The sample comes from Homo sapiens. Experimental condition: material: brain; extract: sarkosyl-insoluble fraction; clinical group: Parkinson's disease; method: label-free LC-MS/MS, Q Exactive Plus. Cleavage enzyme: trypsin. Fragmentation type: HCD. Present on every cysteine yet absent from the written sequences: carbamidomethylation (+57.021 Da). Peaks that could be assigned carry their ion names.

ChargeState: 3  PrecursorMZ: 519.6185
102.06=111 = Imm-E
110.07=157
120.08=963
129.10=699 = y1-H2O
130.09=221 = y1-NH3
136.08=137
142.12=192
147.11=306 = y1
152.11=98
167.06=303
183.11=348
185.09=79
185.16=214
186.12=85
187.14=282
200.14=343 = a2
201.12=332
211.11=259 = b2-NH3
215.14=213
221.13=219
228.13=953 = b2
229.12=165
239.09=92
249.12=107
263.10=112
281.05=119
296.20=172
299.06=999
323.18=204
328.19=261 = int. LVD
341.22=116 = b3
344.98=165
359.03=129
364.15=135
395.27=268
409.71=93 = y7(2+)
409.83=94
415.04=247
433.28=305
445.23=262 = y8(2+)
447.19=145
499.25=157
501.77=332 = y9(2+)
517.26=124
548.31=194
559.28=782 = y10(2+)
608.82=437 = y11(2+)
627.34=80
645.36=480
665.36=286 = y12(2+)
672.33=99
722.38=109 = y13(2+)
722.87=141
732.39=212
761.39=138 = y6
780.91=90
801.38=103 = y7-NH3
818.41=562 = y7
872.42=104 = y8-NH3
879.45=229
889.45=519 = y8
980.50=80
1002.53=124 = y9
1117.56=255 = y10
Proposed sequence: LNLVDLAGSERQNK
Est. probability: 99%
PTMs: none; Chemical formula: C65H113N21O23; Theoretical neutral mass: 1555.8318 Da; Share of listed intensity explained: 45%; Backbone bonds with an ion: 9 of 13; From protein: Kinesin-like protein KIF3C (KIF3C, O14782); Organism: Homo sapiens; Neutral mass: 1555.834 Da